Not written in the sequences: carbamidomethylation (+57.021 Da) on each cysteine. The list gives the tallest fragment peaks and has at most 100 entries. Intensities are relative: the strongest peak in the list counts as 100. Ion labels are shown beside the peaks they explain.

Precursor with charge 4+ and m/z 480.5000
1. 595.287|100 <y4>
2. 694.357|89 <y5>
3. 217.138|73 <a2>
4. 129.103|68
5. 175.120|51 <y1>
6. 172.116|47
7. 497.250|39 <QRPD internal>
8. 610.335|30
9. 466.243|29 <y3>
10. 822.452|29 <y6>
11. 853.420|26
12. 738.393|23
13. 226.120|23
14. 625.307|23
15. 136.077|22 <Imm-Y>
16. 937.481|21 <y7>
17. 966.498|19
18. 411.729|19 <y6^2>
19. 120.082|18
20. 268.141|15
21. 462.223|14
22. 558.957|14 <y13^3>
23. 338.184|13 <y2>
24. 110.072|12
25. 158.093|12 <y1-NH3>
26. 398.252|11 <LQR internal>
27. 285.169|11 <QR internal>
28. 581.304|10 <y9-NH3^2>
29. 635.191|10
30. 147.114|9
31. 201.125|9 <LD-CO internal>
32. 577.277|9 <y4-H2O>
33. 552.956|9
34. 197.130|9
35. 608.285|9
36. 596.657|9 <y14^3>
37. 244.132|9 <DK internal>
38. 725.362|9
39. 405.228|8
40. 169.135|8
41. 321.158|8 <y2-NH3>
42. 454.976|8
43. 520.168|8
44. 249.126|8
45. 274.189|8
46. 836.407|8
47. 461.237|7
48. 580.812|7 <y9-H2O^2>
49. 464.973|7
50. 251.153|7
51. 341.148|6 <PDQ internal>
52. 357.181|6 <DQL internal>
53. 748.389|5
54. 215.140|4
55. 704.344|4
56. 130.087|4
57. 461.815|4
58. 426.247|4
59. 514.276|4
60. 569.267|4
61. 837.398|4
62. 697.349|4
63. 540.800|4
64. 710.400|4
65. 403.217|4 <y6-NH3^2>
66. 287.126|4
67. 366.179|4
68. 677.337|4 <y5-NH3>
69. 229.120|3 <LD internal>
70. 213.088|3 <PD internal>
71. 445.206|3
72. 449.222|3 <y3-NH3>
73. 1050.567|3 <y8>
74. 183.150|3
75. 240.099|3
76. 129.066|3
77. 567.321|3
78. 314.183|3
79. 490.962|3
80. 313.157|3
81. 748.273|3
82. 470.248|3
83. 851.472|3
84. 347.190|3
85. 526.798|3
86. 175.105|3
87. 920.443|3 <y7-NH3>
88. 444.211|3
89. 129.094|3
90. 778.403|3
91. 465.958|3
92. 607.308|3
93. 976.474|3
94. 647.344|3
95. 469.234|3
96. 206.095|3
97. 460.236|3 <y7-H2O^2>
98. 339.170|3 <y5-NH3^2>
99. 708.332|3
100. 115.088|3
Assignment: MLQRPDQLDKVEQYR
Chance of being right: 0.90
Alternative assignments: -
Chemical formula: C82H135N25O26S
Calculated mass: 1917.9731 Da
Cleavages seen: 10 of 14
Species: Homo sapiens
Residues whose order the peaks leave open: Q3-Q7

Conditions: Source organism: Homo sapiens. For these spectra the fragmentation method was HCD.